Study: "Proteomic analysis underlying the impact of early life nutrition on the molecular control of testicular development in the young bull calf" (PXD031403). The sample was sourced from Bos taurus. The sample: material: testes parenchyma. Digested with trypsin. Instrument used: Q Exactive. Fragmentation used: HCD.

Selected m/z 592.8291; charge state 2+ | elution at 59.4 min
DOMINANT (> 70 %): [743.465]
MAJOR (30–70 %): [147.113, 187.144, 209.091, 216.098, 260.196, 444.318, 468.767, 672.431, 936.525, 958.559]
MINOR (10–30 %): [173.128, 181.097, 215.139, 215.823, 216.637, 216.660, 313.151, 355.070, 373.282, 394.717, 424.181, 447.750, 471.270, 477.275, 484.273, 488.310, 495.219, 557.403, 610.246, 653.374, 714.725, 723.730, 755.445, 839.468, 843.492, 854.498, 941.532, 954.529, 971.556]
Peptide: EPSQADIALLK (99%)
Monoisotopic mass: 1183.6449 Da; Precursor mass error: -1.0 ppm; Cleavages seen: 8 of 10; From protein: Plasminogen (PLG, P06868); Taxon: Bos taurus; Observed mass: 1183.644 Da
Identified fragments: y1 (147.113) | b2-H2O (209.091) | int(SQ) (216.098) | y2 (260.196) | int(PSQ) (313.151) | y3 (373.282) | b4-H2O (424.181) | y4 (444.318) | y9-NH3^2+ (471.270) | b5-H2O (495.219) | y5 (557.403) | b6-H2O (610.246) | y6 (672.431) | y7 (743.465) | y8-NH3 (854.498) | y9-NH3 (941.532) | y9 (958.559)